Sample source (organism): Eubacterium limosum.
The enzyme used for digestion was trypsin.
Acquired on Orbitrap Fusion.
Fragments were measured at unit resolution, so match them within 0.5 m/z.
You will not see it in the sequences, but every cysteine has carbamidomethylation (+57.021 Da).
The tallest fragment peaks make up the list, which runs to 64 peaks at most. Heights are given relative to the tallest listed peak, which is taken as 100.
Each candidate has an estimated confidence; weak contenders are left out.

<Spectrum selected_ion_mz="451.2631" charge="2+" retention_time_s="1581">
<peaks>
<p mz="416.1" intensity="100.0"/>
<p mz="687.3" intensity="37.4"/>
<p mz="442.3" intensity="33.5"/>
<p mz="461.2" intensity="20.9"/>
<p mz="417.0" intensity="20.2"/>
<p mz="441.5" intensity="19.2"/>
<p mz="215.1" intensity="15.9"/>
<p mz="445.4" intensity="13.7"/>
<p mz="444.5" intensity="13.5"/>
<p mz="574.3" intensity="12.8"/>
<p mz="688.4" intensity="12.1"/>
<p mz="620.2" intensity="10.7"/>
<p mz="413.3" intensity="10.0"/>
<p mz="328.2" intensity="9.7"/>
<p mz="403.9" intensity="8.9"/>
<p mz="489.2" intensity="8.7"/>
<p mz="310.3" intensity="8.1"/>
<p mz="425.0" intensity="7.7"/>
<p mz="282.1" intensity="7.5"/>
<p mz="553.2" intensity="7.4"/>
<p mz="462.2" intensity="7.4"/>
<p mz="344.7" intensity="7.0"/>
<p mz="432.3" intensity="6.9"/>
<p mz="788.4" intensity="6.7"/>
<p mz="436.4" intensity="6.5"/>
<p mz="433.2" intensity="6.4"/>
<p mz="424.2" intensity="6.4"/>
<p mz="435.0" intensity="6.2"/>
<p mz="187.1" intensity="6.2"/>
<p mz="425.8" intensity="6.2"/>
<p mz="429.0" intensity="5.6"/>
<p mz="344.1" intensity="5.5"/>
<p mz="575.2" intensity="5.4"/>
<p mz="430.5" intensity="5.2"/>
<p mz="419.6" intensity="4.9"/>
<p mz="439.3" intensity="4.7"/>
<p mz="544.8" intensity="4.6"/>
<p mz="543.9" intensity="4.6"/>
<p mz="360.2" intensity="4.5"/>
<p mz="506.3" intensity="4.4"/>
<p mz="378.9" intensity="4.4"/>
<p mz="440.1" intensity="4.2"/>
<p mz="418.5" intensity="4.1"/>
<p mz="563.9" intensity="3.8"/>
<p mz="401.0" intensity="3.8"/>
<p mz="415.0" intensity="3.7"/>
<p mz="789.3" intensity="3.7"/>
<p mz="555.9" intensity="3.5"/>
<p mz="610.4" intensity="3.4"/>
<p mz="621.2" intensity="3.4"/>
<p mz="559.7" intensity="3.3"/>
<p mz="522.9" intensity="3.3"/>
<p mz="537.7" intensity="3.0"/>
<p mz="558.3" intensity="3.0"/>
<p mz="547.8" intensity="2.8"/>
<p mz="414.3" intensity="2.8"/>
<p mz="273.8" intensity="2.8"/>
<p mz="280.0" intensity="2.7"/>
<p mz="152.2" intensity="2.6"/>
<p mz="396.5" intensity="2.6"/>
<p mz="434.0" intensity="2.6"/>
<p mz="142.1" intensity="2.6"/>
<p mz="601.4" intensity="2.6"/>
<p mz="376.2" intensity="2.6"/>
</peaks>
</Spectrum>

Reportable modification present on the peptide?
No.

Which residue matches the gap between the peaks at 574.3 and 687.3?
The spacing of 113.0 matches leucine or isoleucine (L/I), whose residue mass is 113.1.

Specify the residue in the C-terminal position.
K = lysine.

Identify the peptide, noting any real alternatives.
- ITLIGCPK	0.99

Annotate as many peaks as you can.
187.1 is a2, 215.1 is b2, 310.3 is b3-H2O, 328.2 is b3, 413.3 is a4, 442.3 is prec-H2O++, 461.2 is y4, 462.2 is y4 M+1, 574.3 is y5, 575.2 is y5 M+1, 687.3 is y6, 688.4 is y6 M+1, 788.4 is y7, 789.3 is y7 M+1

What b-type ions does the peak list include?
b2 and b3.